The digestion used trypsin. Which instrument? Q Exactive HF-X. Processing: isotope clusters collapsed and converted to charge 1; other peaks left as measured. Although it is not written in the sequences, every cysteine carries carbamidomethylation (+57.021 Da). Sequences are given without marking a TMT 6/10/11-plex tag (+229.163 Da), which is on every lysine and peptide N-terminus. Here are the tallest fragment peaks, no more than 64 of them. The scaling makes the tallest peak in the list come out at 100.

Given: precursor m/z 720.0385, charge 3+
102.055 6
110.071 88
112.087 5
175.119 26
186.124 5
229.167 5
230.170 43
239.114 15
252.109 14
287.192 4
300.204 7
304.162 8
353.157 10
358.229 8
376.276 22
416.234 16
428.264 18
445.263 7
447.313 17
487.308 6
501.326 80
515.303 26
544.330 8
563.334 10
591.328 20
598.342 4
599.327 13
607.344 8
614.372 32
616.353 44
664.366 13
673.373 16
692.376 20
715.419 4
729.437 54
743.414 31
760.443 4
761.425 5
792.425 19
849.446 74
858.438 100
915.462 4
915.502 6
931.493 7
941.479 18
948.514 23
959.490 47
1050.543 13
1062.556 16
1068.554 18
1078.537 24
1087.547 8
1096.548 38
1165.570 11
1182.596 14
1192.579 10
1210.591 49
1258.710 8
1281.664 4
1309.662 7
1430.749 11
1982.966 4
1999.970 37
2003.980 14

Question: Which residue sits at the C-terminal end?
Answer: K, that is, lysine.

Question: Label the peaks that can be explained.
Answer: 376.276 is y1 +K | 447.313 is y2 +A | 607.344 is y3 +C | 664.366 is y4 +G | 792.425 is y6 +AG | 849.446 is y7 +G | 948.514 is y8 +V | 1062.556 is y9 +N | 287.192 is b1 +G | 416.234 is b2 +E | 515.303 is b3 +V | 614.372 is b4 +V | 743.414 is b5 +E | 858.438 is b6 +N[Deamidated] | 959.490 is b7 +T | 1096.548 is b8 +H | 1210.591 is b9 +N | 1309.662 is b10 +V | 931.493 is y8-NH3 | 1182.596 is y10-NH3 | 941.479 is b7-H2O | 1078.537 is b8-H2O | 1192.579 is b9-H2O | 487.308 is a3 | 715.419 is a5 | 1068.554 is a8 | 1281.664 is a10 | 239.114 is internal TH | 252.109 is internal HN | 353.157 is internal THN | 102.055 is immonium E | 110.071 is immonium H | 230.170 is tag ion

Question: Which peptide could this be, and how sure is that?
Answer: GEVVEN[Deamidated]THNVGAGGCAK
Confidence: very strong